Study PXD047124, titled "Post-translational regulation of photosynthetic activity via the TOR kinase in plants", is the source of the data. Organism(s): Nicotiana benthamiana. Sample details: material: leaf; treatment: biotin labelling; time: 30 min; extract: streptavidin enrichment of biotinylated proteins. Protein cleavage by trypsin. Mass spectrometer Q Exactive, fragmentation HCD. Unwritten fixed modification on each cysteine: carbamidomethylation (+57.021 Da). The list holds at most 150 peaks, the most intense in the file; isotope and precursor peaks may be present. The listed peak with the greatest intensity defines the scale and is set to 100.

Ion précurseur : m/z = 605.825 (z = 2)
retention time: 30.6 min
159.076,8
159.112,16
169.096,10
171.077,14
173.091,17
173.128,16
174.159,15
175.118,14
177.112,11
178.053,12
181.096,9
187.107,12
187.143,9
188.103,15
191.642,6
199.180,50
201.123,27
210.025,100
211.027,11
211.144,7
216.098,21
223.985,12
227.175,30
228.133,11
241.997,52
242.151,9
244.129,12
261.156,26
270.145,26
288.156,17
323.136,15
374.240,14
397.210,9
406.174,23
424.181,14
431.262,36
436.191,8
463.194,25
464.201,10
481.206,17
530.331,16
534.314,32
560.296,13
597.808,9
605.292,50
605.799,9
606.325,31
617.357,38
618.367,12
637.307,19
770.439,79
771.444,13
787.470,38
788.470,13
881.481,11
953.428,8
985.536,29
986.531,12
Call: (-17.03)-QPNTGLSVGLNK
Assignment confidence: 99%
PTMs: cyclisation to pyroglutamate on the N-terminus | Formula: C52H87N15O18 | Monoisotopic mass: 1209.6354 Da | Explained intensity: 36% | Backbone bonds with an ion: 8 of 11 | Neutral mass: 1209.635 Da
Interpreted peaks:
a2: 181.096
y2-NH3: 244.129
y2: 261.156
b3: 323.136
y3: 374.240
b4-H2O: 406.174
b4: 424.181
y4: 431.262
b5-H2O: 463.194
b5-H2O+i: 464.201
b5: 481.206
y5: 530.331
y6: 617.357
y8-NH3: 770.439
y8-NH3+i: 771.444
y8: 787.470
y8+i: 788.470
y10-NH3: 985.536